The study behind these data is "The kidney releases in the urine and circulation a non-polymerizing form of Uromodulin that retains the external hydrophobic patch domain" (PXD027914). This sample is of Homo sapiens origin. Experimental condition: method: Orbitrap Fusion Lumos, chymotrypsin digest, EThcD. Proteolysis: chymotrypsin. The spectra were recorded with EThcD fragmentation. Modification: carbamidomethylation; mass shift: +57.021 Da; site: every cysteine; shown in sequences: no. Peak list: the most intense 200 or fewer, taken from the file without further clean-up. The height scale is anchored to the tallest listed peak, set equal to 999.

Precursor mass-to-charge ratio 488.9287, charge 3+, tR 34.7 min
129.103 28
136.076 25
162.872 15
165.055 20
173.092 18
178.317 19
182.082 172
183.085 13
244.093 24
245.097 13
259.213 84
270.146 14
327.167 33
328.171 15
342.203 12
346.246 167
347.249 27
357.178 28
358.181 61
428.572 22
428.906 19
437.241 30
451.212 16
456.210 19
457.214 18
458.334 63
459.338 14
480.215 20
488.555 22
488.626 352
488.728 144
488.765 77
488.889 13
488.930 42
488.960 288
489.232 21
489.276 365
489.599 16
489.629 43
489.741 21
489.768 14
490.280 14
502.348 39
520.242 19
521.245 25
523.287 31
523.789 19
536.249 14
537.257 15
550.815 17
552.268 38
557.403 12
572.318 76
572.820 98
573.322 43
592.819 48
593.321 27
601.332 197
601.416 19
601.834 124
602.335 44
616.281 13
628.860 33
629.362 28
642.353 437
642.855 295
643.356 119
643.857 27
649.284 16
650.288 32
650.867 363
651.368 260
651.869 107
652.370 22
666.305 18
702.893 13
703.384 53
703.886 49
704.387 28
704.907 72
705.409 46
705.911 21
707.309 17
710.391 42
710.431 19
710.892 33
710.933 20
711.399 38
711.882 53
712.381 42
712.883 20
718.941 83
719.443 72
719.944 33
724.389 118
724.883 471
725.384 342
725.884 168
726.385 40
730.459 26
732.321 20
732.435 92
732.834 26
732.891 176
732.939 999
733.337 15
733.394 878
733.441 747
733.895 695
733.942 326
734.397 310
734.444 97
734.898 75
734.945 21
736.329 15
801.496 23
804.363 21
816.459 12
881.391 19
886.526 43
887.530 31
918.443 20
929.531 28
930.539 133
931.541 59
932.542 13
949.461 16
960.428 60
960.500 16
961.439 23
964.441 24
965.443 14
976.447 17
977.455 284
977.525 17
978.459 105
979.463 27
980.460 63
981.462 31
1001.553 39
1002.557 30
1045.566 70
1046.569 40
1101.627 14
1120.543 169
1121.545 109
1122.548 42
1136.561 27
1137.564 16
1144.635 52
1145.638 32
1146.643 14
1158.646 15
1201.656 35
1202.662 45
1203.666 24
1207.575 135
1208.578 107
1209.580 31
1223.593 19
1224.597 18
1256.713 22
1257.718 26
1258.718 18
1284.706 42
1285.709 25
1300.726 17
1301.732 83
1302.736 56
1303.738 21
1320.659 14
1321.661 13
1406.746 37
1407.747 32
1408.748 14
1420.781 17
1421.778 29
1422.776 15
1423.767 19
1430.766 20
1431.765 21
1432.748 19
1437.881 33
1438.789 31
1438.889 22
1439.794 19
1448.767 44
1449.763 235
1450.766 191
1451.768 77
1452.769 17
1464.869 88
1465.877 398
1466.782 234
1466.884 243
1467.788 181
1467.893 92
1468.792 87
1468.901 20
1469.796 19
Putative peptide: KISRVEAEDVGVY
Probability correct: 0.99
Other candidates: nothing close
PTMs: none
Chemical formula: C64H105N17O22
Precursor error: +1.5 ppm
Cleavages seen: 12 of 12
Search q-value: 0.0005
Precursor neutral mass: 1463.764 Da
Residues the ladder does not order: none
Matched peaks: 182.08: y1, 437.24: y4, 552.27: y5, 881.39: y8, 980.46: y9, 1136.56: y10, 1223.59: y11, 536.25: z5, 736.33: z7, 964.44: z9, 1120.54: z10, 1207.58: z11, 1320.66: z12, 592.82: b11^2, 642.35: b12^2, 259.21: c2, 346.25: c3, 502.35: c4, 601.42: c5, 801.50: c7, 930.54: c8, 1045.57: c9, 523.29: c9^2, 1144.64: c10, 572.82: c10^2, 1201.66: c11, 601.33: c11^2, 1300.73: c12, 650.87: c12^2, 537.26: z5+H, 965.44: z9+H, 1121.55: z10+H, 1208.58: z11+H, 1321.66: z12+H, 929.53: c8-H, 488.93: prec^3, 732.89: prec^2, 136.08: Y immonium, 183.09: y1 isotope, 347.25: c3 isotope, 523.79: c9^2 isotope, 573.32: c10^2 isotope, 593.32: b11^2 isotope, 601.83: c11^2 isotope, 602.34: c11^2 2nd isotope, 642.86: b12^2 isotope, 643.36: b12^2 2nd isotope, 643.86: b12^2 3rd isotope, 651.37: c12^2 isotope, 651.87: c12^2 2nd isotope, 652.37: c12^2 3rd isotope, 931.54: c8 isotope, 932.54: c8 2nd isotope, 981.46: y9 isotope, 1046.57: c9 isotope, 1122.55: z10+H isotope, 1137.56: y10 isotope, 1145.64: c10 isotope, 1146.64: c10 2nd isotope, 1202.66: c11 isotope, 1203.67: c11 2nd isotope, 1209.58: z11+H isotope, 1224.60: y11 isotope